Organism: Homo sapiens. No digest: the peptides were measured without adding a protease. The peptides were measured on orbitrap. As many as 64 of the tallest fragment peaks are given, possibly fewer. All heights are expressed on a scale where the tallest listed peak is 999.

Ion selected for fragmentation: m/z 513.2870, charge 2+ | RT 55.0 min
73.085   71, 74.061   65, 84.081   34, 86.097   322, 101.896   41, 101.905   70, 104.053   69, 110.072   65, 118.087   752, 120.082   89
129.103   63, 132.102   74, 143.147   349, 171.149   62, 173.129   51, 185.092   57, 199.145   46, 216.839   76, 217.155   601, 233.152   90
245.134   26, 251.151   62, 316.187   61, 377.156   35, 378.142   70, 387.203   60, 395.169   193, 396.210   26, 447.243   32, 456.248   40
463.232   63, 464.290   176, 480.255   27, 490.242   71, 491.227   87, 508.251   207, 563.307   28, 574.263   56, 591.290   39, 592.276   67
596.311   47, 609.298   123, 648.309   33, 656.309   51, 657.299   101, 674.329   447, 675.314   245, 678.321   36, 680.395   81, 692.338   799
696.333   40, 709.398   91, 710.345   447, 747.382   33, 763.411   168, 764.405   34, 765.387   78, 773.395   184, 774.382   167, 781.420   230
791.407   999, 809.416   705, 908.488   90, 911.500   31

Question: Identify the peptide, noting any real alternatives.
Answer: QEHITTVVV (firm)

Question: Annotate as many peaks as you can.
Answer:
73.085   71 ?, 74.061   65 immonium T, 84.081   34 ?, 86.097   322 immonium L/I, 101.896   41 ?, 101.905   70 ?, 104.053   69 ?, 110.072   65 immonium H, 118.087   752 y(1), 120.082   89 ?
129.103   63 ?, 132.102   74 ?, 143.147   349 ?, 171.149   62 ?, 173.129   51 ?, 185.092   57 ?, 199.145   46 y(2)-H2O, 216.839   76 ?, 217.155   601 y(2), 233.152   90 ?
245.134   26 ?, 251.151   62 internal HI, 316.187   61 internal ITT, 377.156   35 b(3)-H2O, 378.142   70 b(3)-NH3, 387.203   60 ?, 395.169   193 b(3), 396.210   26 b(7)-H2O++, 447.243   32 ?, 456.248   40 ?
463.232   63 ?, 464.290   176 ?, 480.255   27 a(4), 490.242   71 b(4)-H2O, 491.227   87 b(4)-NH3, 508.251   207 b(4), 563.307   28 ?, 574.263   56 ?, 591.290   39 b(5)-H2O, 592.276   67 b(5)-NH3
596.311   47 ?, 609.298   123 b(5), 648.309   33 ?, 656.309   51 ?, 657.299   101 ?, 674.329   447 ?, 675.314   245 ?, 678.321   36 ?, 680.395   81 ?, 692.338   799 b(6)-H2O
696.333   40 ?, 709.398   91 ?, 710.345   447 b(6), 747.382   33 ?, 763.411   168 ?, 764.405   34 ?, 765.387   78 ?, 773.395   184 ?, 774.382   167 ?, 781.420   230 a(7)
791.407   999 b(7)-H2O, 809.416   705 b(7), 908.488   90 b(8), 911.500   31 ?